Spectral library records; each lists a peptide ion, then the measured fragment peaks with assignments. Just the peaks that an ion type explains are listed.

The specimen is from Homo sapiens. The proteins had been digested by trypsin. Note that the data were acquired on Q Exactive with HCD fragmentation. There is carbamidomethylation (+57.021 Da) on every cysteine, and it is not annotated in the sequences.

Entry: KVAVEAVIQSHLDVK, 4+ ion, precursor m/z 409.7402
129.102,809 [y1-18]
130.086,362 [y1-17]
147.113,537 [y1]
246.180,999 [y2]
270.180,170 [internal VAV]
299.208,262 [b3]
300.155,439 [internal AVE]
366.176,210 [internal HLD]
370.279,218 [a4]
371.190,319 [internal AVEA]
398.275,485 [b4]
453.206,396 [internal SHLD]
527.317,323 [b5]
598.352,437 [b6]
611.348,180 [y5]
698.381,692 [y6]
808.432,260 [y7-18]
809.417,205 [y7-17]
826.448,471 [y7]
939.524,162 [y8]
Chance of being right: 99%

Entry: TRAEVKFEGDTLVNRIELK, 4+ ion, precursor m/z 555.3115
249.123,242 [internal FE-28]
260.196,541 [y2]
277.117,104 [internal FE]
430.241,142 [a4]
458.235,999 [b4]
529.308,201 [a5]
557.303,869 [b5]
617.803,106 [b11^2+]
684.874,117 [y12-18^2+]
685.398,845 [b6]
755.442,105 [y6-17]
772.471,297 [y6]
804.472,170 [a7]
814.457,301 [b7-18]
832.466,315 [b7]
871.534,319 [y7]
961.509,174 [b8]
1085.667,251 [y9]
1133.555,281 [b10]
1257.717,592 [y11]
1330.665,134 [b12-17]
1386.758,497 [y12]
1533.821,643 [y13]
1716.903,173 [b15]
1942.017,105 [b17-17]
1959.026,114 [b17]
2072.118,126 [b18]
Chance of being right: 98%

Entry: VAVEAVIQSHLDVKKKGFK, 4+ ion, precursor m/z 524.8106
171.113,894 [b2]
300.155,490 [internal AVE]
351.203,261 [y3]
698.903,237 [y12-18^2+]
834.553,201 [y7]
1286.757,581 [y11]
1397.792,500 [y12-17]
1414.819,445 [y12]
1527.902,999 [y13]
1626.971,458 [y14]
1698.005,774 [y15]
1809.025,215 [y16-18]
1827.053,587 [y16]
Chance of being right: 99%